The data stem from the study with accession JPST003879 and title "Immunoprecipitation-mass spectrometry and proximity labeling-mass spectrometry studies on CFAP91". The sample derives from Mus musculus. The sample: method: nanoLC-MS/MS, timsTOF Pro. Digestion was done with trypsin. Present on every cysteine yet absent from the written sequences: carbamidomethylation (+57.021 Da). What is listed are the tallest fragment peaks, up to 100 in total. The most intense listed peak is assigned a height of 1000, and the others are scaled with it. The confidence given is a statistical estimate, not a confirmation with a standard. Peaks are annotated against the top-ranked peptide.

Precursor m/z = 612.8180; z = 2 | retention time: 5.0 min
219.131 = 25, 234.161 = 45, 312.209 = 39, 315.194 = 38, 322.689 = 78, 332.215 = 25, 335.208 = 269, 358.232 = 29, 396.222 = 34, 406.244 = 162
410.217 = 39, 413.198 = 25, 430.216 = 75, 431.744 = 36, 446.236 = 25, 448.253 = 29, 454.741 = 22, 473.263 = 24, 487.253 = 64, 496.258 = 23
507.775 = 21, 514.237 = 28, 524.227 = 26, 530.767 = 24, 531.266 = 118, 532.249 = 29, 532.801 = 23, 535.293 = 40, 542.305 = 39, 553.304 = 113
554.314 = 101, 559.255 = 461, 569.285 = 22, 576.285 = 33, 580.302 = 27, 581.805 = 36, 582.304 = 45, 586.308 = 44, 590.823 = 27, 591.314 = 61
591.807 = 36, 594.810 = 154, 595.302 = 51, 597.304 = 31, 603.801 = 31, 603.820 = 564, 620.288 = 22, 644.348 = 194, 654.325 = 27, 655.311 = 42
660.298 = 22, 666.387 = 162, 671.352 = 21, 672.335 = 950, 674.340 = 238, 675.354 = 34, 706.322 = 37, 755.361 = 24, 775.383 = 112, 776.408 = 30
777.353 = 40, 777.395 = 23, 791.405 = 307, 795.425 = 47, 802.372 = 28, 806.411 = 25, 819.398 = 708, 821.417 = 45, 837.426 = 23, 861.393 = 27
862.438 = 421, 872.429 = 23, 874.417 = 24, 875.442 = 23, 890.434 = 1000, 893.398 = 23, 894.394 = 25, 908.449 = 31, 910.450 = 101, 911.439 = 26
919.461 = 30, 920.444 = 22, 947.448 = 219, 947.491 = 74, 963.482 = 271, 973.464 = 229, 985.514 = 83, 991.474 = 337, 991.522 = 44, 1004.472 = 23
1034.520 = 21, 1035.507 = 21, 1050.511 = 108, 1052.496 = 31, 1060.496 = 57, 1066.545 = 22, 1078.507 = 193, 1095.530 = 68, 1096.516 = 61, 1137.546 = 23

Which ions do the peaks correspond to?
553.304  y5
666.387  y6
795.425  y7
910.450  y8
1066.545  y9
559.255  b5
672.335  b6
819.398  b7
890.434  b8
991.474  b9
1078.507  b10
535.293  y5-H2O
654.325  b6-H2O
655.311  b6-NH3
802.372  b7-NH3
872.429  b8-H2O
973.464  b9-H2O
1060.496  b10-H2O
791.405  a7
862.438  a8
963.482  a9
603.801  prec-H2O 2+

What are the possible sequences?
  ASRDEIFATSK (confidence 0.99)

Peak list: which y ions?
y5, y6, y7, y8 and y9.

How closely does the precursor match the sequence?
Error +5.6 ppm vs. calculated m/z 612.8146.

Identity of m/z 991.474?
m/z 991.474 is labelled b9, which refers to the first 9 residues (ASRDEIFAT), charge 1+.